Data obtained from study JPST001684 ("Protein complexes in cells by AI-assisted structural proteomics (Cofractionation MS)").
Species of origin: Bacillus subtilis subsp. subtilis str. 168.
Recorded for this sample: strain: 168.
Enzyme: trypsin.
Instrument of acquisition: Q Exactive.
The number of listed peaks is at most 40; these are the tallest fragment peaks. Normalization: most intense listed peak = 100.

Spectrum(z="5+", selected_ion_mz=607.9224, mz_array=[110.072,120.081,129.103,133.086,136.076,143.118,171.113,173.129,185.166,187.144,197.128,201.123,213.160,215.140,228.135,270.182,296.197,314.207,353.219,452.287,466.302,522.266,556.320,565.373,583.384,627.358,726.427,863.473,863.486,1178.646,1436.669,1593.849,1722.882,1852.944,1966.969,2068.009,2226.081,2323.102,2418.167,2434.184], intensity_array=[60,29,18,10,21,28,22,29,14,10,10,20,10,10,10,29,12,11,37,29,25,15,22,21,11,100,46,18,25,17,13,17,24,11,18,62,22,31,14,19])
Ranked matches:
1. IGVLTVLNGTTDEETAKDIAMHVAAVNPR (prob. 90%)
Molecular formula: C130H219N37O44S
Mass error: -0.0 ppm
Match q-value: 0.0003
Protein match: Elongation factor Ts (tsf, P80700)
Position in protein: 162-190
Organism: Bacillus subtilis
Peak identities: immonium H = 110.072 | a2 = 143.118 | b2 = 171.113 | internal-TV-CO = 173.129 | internal-VL-CO = 185.166 | internal-LT-CO = 187.144 | internal-LT-H2O = 197.128 | internal-TV = 201.123 | internal-VL = 213.160 | internal-LT = 215.140 | internal-LN = 228.135 | b3 = 270.182 | internal-VLT-H2O = 296.197 | internal-VLT = 314.207 | b5-H2O = 466.302 | y5 = 556.320 | b6-H2O = 565.373 | b6 = 583.384 | y6 = 627.358 | y7 = 726.427 | y8 = 863.486 | y11 = 1178.646 | y15 = 1593.849 | y16 = 1722.882 | y18 = 1966.969 | y19 = 2068.009 | y21 = 2226.081 | y22-NH3 = 2323.102